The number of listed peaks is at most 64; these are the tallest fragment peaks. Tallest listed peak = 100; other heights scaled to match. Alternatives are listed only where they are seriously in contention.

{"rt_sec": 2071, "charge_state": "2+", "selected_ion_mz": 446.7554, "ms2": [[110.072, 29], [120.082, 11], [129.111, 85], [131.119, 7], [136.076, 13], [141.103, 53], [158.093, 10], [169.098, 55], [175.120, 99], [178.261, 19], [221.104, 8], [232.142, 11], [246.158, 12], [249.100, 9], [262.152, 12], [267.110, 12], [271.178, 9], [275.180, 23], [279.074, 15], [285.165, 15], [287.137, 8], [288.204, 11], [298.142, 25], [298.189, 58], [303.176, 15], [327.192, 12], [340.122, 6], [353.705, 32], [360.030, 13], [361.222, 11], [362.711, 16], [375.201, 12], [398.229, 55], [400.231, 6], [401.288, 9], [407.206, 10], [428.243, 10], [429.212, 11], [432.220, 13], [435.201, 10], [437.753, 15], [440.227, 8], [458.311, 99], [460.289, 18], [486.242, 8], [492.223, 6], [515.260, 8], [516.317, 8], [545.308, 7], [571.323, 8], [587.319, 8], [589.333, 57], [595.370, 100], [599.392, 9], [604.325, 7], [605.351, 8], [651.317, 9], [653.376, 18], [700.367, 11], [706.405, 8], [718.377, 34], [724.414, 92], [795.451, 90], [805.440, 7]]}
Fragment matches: y1+ +R at 175.120, y2+ +L at 288.204, y3+ +I at 401.288, y4+ +G at 458.311, y5+ +H at 595.370, y5++ at 298.189, y6+ +E at 724.414, y6++ at 362.711, y7+ +A at 795.451, y7++ at 398.229, b2+ +PA at 169.098, b3+ +E at 298.142, b4+ +H at 435.201, b5+ +G at 492.223, y1-NH3+ at 158.093, y2-NH3+ at 271.178, y6-H2O+ at 706.405, y6-H2O++ at 353.705, a2+ at 141.103, a4+ at 407.206, precursor-H2O++ at 437.753, EH-H2O internal at 249.100, EH internal at 267.110, immonium H at 110.072
First choice: PAEHGILR 99%
PTMs: none; Elemental formula: C39H65N13O11; Theoretical neutral mass: 891.4926 Da; Intensity explained: 61%; Bonds covered: 7 of 7; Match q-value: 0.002; Protein match: Probable branched-chain-amino-acid aminotransferase (RHE_CH01953, Q2K8U7); Protein positions: 201-208; Observed mass: 891.496 Da

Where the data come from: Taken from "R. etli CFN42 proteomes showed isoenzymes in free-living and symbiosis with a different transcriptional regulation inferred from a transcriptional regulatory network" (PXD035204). The analysed material came from Rhizobium etli CFN 42. Experimental condition: strain: CFN42; material: bacteroids from root nodules; setting: symbiosis with Phaseolus vulgaris; time: 18 days post-inoculation. Digestion enzyme: trypsin. Instrument and fragmentation method: LTQ, HCD.